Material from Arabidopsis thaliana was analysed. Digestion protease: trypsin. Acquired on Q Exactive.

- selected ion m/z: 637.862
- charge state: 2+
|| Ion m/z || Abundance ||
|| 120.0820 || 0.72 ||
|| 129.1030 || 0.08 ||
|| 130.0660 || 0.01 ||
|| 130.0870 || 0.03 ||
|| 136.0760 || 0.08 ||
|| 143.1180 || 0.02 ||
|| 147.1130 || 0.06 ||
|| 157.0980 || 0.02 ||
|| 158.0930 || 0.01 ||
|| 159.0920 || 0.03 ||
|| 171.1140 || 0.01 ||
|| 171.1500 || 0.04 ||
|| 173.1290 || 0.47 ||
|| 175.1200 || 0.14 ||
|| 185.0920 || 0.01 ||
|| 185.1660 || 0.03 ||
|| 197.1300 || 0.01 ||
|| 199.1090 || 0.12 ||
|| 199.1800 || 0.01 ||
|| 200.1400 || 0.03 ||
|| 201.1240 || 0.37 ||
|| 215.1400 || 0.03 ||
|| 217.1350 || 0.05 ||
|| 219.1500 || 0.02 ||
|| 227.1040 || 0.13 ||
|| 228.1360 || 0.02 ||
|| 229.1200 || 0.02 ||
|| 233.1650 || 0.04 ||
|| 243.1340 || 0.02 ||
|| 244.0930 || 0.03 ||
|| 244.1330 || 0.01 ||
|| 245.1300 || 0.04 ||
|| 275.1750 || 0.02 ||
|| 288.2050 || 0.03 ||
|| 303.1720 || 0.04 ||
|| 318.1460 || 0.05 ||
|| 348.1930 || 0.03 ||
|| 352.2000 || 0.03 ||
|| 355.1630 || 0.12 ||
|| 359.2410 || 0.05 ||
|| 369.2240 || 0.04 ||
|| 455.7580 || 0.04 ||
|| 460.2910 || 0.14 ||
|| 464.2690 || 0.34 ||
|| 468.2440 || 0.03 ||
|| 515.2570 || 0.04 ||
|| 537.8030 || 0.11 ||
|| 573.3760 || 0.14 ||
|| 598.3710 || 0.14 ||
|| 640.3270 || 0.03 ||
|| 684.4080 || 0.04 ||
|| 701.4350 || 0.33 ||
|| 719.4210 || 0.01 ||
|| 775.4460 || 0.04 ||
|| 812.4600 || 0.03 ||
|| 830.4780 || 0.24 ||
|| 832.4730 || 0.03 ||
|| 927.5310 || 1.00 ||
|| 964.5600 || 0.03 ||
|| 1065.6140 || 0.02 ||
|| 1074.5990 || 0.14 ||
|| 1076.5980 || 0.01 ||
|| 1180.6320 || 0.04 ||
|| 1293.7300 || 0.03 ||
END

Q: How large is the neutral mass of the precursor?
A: 1273.709 Da. Working: subtract the proton mass 1.00728 from the m/z, then multiply by 2.

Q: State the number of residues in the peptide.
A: The peptide has 11 residues.

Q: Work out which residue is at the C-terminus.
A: The residue is arginine (R).

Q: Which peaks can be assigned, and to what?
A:
120.08,Imm-F
158.09,y1-NH3
173.13,a2
175.12,y1
197.13,internal LT-H2O
199.11,internal PE-CO
201.12,b2
215.14,internal LT
217.14,internal FP-CO
227.10,internal PE
245.13,internal FP
288.21,y2
348.19,b3
355.16,internal PEQ
359.24,y3
455.76,y8-NH3 2+
460.29,y4
464.27,y8 2+
537.80,y9 2+
573.38,y5
684.41,y6-NH3
701.44,y6
812.46,y7-H2O
830.48,y7
927.53,y8
1074.60,y9

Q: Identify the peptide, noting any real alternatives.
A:
1. SLFPEQLTAIR (very high)

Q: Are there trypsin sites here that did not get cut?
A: No.

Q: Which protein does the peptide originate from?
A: Rab escort protein 1 (REP, Q8LLD4), residues 411 to 421; number of other genes with the same peptide: 3.

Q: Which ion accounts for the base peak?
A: The ion at m/z 927.5310 is y8, corresponding to the last 8 residues (PEQLTAIR), charge 1+.

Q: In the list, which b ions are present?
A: b2 and b3.